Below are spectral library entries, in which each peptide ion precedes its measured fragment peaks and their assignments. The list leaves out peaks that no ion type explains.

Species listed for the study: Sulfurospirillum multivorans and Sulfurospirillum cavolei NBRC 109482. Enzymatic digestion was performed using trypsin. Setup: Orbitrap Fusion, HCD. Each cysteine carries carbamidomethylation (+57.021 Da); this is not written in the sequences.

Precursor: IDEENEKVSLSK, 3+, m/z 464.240
129.102 52 y1-H2O+
130.086 25 y1-NH3+
147.113 45 y1+
201.124 31 a2+
211.108 4 b2-H2O+
216.134 15 y2-H2O+
217.082 46 internal DE-CO
226.082 5 internal EN-H2O
229.118 22 b2+
231.098 6 internal EE-CO
234.145 57 y2+
241.082 5 internal EE-H2O
244.093 10 internal EN
245.077 47 internal DE
259.093 4 internal EE
347.229 11 y3+
374.120 11 internal DEE
434.261 44 y4+
452.759 14 y8++
488.163 6 internal DEEN
508.275 19 y9-H2O++
515.319 5 y5-H2O+
517.281 21 y9++
533.330 29 y5+
572.797 28 y10-H2O++
581.802 27 y10++
630.311 14 y11-H2O++
639.316 100 y11++
661.426 24 y6+
772.458 5 y7-H2O+
790.469 16 y7+
887.486 7 y8-NH3+
904.512 25 y8+
1015.544 5 y9-H2O+
1033.554 16 y9+
1044.483 4 b9+
How sure: confident, 99%

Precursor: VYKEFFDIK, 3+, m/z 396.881
120.081 6 imm F
129.102 100 y1-H2O+
130.086 20 y1-NH3+
136.076 45 imm Y
147.113 37 y1+
235.108 4 internal FD-CO
235.144 8 a2+
240.134 4 internal KE-H2O
242.186 6 y2-H2O+
249.123 6 internal EF-CO
258.145 2 internal KE
259.108 2 internal EF-H2O
260.197 46 y2+
263.103 10 internal FD
267.149 2 internal FF-CO
277.118 8 internal EF
292.166 10 internal YK
295.144 2 internal FF
375.224 9 y3+
403.198 3 internal YKE-H2O
405.214 2 internal KEF
410.171 10 internal FFD
421.209 9 internal YKE
455.240 2 y7-NH3++
463.753 3 y7++
520.276 2 b4+
522.293 8 y4+
523.256 2 internal FFDI
539.214 10 internal EFFD
568.277 2 internal YKEF
669.362 10 y5+
780.394 6 y6-H2O+
798.404 22 y6+
926.500 5 y7+
How sure: confident, 99%

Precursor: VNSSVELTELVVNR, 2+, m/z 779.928
175.119 13 y1+
186.124 6 a2+
197.092 11 b2-NH3+
201.123 6 internal VE-CO
202.082 12 internal NS
214.119 45 b2+
229.118 8 internal VE
272.135 5 y2-NH3+
283.140 8 b3-H2O+
289.162 15 y2+
301.151 16 b3+
370.172 28 b4-H2O+
371.156 6 b4-NH3+
388.183 9 b4+
388.230 29 y3+
403.182 5 internal SSVE
469.241 8 b5-H2O+
487.299 23 y4+
600.384 25 y5+
729.426 30 y6+
830.474 82 y7+
943.558 59 y8+
1054.591 10 y9-H2O+
1072.601 100 y9+
1171.670 31 y10+
1258.702 23 y11+
1345.734 30 y12+
How sure: confident, 99%

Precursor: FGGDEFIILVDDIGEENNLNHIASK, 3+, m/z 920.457
120.081 100 imm F
129.102 15 y1-H2O+
147.113 16 y1+
177.102 11 a2+
199.181 19 internal II-CO
205.097 31 b2+
227.175 34 internal II
234.145 25 y2+
261.160 15 internal FI
262.118 16 b3+
277.118 13 internal EF
305.182 51 y3+
330.130 14 internal VDD
340.259 12 internal IIL
359.120 13 internal GGDE
374.244 13 internal FII
377.146 47 b4+
392.145 11 internal DEF
418.266 22 y4+
443.214 24 internal LVDD
478.193 14 a5+
488.178 21 b5-H2O+
506.188 32 b5+
555.325 19 y5+
625.262 15 a6+
635.247 14 b6-H2O+
653.257 26 b6+
663.327 14 y12++
669.367 22 y6+
719.869 16 y13++
738.347 17 a7+
766.342 27 b7+
777.381 14 y14++
834.896 27 y15++
879.426 18 b8+
884.430 34 y16++
940.972 44 y17++
997.515 56 y18++
1010.539 19 y9+
1054.057 20 y19++
1127.589 12 y20++
1139.581 21 y10+
1308.622 11 y12-NH3+
1325.646 60 y12+
1668.785 13 y15+
How sure: confident, 99%

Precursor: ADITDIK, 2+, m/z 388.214
129.103 32 y1-H2O+
130.086 18 y1-NH3+
147.113 58 y1+
159.077 43 a2+
187.072 34 b2+
187.144 5 internal IT-CO
189.087 2 internal TD-CO
197.129 6 internal IT-H2O
201.124 38 internal DI-CO
215.139 8 internal IT
217.082 15 internal TD
229.119 22 internal DI
242.187 10 y2-H2O+
260.197 100 y2+
312.156 24 internal DIT-H2O
330.167 41 internal DIT
357.214 2 y3-H2O+
375.224 23 y3+
383.193 2 b4-H2O+
443.251 3 internal ITDI
445.194 18 internal DITD
458.262 4 y4-H2O+
476.273 60 y4+
571.347 4 y5-H2O+
589.357 38 y5+
686.374 4 y6-H2O+
704.385 24 y6+
How sure: confident, 99%

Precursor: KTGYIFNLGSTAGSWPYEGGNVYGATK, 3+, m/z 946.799
120.081 12 imm F
129.102 21 y1-H2O+
130.086 6 y1-NH3+
136.076 34 imm Y
147.113 12 y1+
159.092 65 imm W
228.134 6 internal NL
233.128 23 internal PY-CO
248.160 7 y2+
261.123 16 internal PY
320.160 6 internal VYG
322.140 21 internal TGY
376.219 12 y4+
390.166 12 internal PYE
539.283 16 y5+
563.320 8 b5+
628.302 45 y12++
721.341 14 y13++
783.393 8 b15-H2O++
809.417 8 y8+
824.431 6 b7+
866.438 37 y9+
937.516 10 b8+
994.533 10 b9+
995.481 32 y10+
1015.484 7 b19++
1158.544 19 y11+
1255.597 100 y12+
1310.677 7 b13+
1379.699 11 b14-H2O+
1397.708 14 b14+
1441.676 5 y13+
1583.789 9 b15+
How sure: confident, 99%